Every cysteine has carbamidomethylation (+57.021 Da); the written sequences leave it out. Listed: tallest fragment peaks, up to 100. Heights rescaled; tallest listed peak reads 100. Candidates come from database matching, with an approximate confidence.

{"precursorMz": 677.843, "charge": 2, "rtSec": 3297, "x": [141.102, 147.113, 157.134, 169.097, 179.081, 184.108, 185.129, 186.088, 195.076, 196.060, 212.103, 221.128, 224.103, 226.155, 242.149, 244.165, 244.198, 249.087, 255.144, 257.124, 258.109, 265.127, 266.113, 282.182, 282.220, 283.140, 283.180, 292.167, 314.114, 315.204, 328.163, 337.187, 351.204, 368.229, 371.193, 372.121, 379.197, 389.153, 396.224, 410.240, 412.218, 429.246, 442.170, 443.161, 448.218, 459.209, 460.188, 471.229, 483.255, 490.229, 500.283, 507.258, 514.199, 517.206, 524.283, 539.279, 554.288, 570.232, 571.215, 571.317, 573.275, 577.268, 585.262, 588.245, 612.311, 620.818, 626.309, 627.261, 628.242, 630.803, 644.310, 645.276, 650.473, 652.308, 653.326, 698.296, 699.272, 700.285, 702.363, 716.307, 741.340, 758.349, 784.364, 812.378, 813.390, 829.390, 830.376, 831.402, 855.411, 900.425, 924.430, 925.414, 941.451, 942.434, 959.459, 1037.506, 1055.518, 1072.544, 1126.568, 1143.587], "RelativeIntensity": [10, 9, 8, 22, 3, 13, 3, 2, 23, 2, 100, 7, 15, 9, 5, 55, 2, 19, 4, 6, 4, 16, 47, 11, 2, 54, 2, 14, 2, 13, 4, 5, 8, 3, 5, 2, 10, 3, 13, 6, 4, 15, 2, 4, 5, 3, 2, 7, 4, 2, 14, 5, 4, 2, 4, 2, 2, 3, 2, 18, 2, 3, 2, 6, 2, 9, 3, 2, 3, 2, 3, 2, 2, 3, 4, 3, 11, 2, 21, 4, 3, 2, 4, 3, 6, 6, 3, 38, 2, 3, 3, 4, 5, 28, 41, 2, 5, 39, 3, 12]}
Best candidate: NPALQEMAANAPK [confident]
Modifications: none; Share of listed intensity explained: 79%; Bonds covered: 12 of 12; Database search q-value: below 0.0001; From protein: Histidine--tRNA ligase (hisS, Q1LLJ2)
Fragment assignments: 141.102 (internal PA-CO), 147.113 (y1+), 157.134 (internal AL-CO), 169.097 (internal PA), 184.108 (a2+), 185.129 (internal AL), 186.088 (internal AN), 195.076 (b2-NH3+), 212.103 (b2+), 226.155 (y2-H2O+), 242.149 (internal LQ), 244.165 (y2+), 255.144 (a3+), 257.124 (internal AAN), 258.109 (internal QE), 265.127 (b3-H2O+), 266.113 (b3-NH3+), 282.182 (internal PAL), 283.140 (b3+), 315.204 (y3+), 328.163 (internal AANA), 368.229 (a4+), 371.193 (internal LQE), 379.197 (b4-NH3+), 396.224 (b4+), 410.240 (internal PALQ), 412.218 (y4-NH3+), 429.246 (y4+), 460.188 (internal QEMA), 471.229 (y9-H2O++), 483.255 (y5-NH3+), 500.283 (y5+), 507.258 (b5-NH3+), 524.283 (b5+), 539.279 (internal PALQE), 554.288 (y6-NH3+), 571.317 (y6+), 612.311 (y12-NH3++), 620.818 (y12++), 653.326 (b6+), 702.363 (y7+), 784.364 (b7+), 813.390 (y8-H2O+), 831.402 (y8+), 941.451 (y9-H2O+), 942.434 (y9-NH3+), 959.459 (y9+), 1055.518 (y10-NH3+), 1072.544 (y10+), 1143.587 (y11+)

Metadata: Species of origin: Cupriavidus metallidurans CH34. Sample details: medium: Tris-buffered mineral salt medium with sodium gluconate. Enzyme: trypsin. The mass spectrometer used was Orbitrap Exploris 480, with HCD as the fragmentation method.